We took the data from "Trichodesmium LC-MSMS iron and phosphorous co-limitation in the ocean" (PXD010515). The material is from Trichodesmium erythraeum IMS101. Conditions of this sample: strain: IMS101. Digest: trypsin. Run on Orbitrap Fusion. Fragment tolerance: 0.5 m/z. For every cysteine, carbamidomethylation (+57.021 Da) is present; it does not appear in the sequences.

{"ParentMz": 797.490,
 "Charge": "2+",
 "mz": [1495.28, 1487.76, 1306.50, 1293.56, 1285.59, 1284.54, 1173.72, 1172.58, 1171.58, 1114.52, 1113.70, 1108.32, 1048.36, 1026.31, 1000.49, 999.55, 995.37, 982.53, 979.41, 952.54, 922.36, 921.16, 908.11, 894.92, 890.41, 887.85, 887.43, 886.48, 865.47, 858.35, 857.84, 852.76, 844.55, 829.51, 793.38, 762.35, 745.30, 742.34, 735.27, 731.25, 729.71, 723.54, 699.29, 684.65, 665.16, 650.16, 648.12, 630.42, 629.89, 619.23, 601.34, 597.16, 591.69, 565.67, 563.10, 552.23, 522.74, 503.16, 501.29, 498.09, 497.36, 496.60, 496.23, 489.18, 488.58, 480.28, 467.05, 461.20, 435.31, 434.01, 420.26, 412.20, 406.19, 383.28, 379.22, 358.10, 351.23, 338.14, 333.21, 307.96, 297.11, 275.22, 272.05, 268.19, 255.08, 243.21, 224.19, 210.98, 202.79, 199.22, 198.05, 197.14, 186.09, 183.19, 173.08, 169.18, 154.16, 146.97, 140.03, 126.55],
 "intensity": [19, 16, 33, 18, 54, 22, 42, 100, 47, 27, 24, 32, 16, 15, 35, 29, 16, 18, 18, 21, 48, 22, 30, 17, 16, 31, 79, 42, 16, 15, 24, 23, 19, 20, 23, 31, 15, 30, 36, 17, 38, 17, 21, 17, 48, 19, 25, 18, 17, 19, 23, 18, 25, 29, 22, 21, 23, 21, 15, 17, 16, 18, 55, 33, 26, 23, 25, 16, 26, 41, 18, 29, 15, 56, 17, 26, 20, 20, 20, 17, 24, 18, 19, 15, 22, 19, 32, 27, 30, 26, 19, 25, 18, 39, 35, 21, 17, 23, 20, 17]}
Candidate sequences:
1) VPLLGDLPIIGALFR (90%)
Modifications: none; Formula: C77H128N18O18; Explained intensity: 9%; Bond coverage: 6 of 14; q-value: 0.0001
Annotated peaks:
  169.18 a2
  197.14 b2
  435.31 y3
  480.28 b5
  886.48 y8
  999.55 y9
  1114.52 y10
  1171.58 y11